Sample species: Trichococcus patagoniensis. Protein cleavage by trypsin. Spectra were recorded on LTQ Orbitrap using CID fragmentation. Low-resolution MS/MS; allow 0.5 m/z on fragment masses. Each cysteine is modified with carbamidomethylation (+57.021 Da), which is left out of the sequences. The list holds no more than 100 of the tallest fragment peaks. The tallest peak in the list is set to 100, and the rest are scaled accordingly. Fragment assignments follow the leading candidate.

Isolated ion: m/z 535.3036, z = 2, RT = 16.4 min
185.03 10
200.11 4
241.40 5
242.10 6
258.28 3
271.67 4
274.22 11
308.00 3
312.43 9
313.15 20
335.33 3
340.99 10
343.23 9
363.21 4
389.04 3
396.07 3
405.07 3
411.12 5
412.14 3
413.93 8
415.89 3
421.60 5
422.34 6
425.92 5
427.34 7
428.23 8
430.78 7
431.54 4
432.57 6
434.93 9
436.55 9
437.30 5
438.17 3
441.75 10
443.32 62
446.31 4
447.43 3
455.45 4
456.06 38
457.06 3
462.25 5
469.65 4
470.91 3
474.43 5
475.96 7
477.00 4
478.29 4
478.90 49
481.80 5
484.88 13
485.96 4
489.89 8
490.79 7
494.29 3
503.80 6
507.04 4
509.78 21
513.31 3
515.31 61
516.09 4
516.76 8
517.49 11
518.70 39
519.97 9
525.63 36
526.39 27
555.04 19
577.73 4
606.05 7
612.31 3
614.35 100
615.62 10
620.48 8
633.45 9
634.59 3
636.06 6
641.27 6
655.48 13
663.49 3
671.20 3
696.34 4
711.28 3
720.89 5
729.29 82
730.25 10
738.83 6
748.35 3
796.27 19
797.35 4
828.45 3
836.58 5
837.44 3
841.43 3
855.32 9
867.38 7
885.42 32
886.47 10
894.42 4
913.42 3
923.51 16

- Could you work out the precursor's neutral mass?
  1068.593 Da, i.e. (m/z − 1.00728) × 2.

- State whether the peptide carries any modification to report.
  No, nothing to report.

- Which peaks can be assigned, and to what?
  515.31: y4+ | 614.35: y5+ +V | 729.29: y6+ +D | 828.45: y7+ +V | 885.42: y8+ +G | 443.32: y8++ | 478.90: y9++ +A | 185.03: b2+ +IA | 242.10: b3+ +G | 340.99: b4+ +V | 456.06: b5+ +D | 555.04: b6+ +V | 923.51: b9+ +PRD | 711.28: y6-H2O+ | 867.38: y8-H2O+ | 313.15: a4+ | 457.06: b5+ M+1 | 730.25: y6+ M+1 | 886.47: y8+ M+1

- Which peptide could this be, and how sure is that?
  IAGVDVPRDK
Confidence: 0.99

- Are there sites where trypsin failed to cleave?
  1 (after R8).

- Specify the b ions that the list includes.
  b2, b3, b4, b5, b6 and b9.